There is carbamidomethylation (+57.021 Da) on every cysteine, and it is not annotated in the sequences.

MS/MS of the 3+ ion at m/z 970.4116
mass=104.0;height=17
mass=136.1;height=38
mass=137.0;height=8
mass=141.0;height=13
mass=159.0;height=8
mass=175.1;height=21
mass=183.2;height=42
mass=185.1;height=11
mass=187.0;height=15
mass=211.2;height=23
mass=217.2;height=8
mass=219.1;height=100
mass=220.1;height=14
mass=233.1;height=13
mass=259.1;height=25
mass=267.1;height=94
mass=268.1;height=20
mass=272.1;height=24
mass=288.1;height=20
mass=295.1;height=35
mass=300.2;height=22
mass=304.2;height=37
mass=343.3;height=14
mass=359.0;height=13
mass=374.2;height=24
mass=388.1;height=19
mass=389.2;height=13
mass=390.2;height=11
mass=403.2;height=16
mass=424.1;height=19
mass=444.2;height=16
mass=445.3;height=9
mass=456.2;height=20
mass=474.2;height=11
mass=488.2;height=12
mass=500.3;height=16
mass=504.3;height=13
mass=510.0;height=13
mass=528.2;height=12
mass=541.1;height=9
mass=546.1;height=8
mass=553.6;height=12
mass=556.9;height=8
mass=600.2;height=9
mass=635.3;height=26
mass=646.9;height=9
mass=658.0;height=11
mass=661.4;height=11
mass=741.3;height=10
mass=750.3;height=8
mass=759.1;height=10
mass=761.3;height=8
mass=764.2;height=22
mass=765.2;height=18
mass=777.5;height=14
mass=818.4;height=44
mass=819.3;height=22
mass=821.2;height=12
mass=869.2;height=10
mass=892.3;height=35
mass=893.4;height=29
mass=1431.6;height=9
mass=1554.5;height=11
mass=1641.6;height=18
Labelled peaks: 175.1 y1, 304.2 y2, 217.2 y3^2, 504.3 y4, 635.3 y5, 764.2 y6, 892.3 y7, 646.9 y11^2, 295.1 b2, 424.1 b3, 267.1 a2, 869.2 y15^2 or b7-NH3, 104.0 immonium M, 136.1 immonium Y
Proposed peptide: YMEEM[Oxidation]ADTADAIEMATLDKEMAEER
P(correct): 0.55
Not ruled out: YMEEMADTADAIEM[Oxidation]ATLDKEMAEER [0.40]
These differ only in where the modification sits.

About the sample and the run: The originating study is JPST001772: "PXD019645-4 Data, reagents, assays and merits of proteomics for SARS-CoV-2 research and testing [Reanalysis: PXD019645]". Digestion protease: trypsin. Source instrument: Orbitrap Fusion Lumos. Fragment tolerance: 0.5 m/z.